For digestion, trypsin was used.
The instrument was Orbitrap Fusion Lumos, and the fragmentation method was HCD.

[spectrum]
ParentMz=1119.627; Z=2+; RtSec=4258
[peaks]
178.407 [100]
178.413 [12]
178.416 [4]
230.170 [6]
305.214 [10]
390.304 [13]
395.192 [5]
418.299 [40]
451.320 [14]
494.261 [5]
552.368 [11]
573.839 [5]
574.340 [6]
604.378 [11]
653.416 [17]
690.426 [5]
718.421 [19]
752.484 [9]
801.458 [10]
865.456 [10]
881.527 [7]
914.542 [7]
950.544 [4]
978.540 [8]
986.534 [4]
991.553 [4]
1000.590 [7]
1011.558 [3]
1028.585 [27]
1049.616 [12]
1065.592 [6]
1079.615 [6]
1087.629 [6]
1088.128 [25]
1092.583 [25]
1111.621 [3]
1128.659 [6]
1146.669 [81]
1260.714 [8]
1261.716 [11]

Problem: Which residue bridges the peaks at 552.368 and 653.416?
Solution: With a residue mass of 101.048, threonine (T) matches the gap of 101.048.

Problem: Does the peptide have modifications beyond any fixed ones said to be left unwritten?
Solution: Yes, the following: a TMTpro tag on the N-terminus, oxidation on M4 and a TMTpro tag on K14.

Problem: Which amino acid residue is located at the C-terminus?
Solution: Lysine, symbol K.

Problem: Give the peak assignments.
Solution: 451.320 y1 +K[+304.2071] | 552.368 y2 +T | 653.416 y3 +T | 752.484 y4 +V | 881.527 y5 +E | 1049.616 y7 +PA | 1146.669 y8 +P | 573.839 y8++ | 1260.714 y9 +N | 418.299 b1 +[+304.2071]-I | 604.378 b2 +W | 718.421 b3 +N | 865.456 b4 +M[+15.9949] | 978.540 b5 +L | 1092.583 b6 +N | 1128.659 y8-H2O | 801.458 b4-CH4SO | 914.542 b5-CH4SO | 1028.585 b6-CH4SO | 390.304 a1 | 690.426 a3 | 950.544 a5 | 1087.629 precursor-CH4SO++ | 395.192 internal PPAE | 494.261 internal PPAEV | 305.214 cleaved tag | 574.340 y8++ 13C | 1261.716 y9 13C

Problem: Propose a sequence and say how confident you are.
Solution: [+304.2071]-IWNM[+15.9949]LNPPAEVTTK[+304.2071], high, 99%

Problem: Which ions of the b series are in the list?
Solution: b1, b2, b3, b4, b5 and b6.